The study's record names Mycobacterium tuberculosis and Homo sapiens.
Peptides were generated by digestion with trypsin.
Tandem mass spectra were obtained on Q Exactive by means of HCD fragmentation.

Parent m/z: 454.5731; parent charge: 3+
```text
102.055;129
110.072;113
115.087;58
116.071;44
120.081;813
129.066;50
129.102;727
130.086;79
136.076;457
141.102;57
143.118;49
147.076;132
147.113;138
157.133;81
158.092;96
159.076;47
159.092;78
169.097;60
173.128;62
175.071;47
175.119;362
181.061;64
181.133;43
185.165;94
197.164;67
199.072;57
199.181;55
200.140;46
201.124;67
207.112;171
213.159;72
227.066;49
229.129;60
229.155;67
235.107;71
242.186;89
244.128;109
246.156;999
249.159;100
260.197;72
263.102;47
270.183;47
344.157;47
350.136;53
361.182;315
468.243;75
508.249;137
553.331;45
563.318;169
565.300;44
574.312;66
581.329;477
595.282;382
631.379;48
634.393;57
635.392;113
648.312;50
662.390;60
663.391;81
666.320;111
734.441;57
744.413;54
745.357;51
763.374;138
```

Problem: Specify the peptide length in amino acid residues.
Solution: Number of residues: 12.

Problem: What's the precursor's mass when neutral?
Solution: Neutral mass = 3 × (m/z − 1.00728) = 1360.697 Da.

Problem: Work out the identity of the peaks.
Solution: y1 (175.119), y2 (246.156), y3 (361.182), y4 (508.249), y5 (595.282), y6 (666.320), y7 (763.374), y1-17 (158.092), y2-17 (229.129), y3-17 (344.157), y6-18 (648.312), y7-18 (745.357), b2-18 (227.066), b4-18 (468.243), b5-18 (581.329), a1 (102.055), int(PA-28) (141.102), int(AS) (159.076), int(PA) (169.097), int(SF-28) (207.112), int(SF) (235.107), int(LK) (242.186), int(FD) (263.102), int(SFD) (350.136), immonium F (120.081)

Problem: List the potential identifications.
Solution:
- EDLKLPASFDAR [near certain, 99%]

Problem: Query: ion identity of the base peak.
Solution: The peak at m/z 246.156 is the ion y2, which here means the last 2 residues (AR), charge 1+.

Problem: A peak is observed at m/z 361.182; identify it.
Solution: For m/z 361.182, the assignment is y3: the last 3 residues (DAR), charge 1+.

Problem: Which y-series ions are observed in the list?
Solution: y1, y2, y3, y4, y5, y6 and y7.

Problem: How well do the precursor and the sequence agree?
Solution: The expected m/z is 454.5735, making the error -0.9 ppm.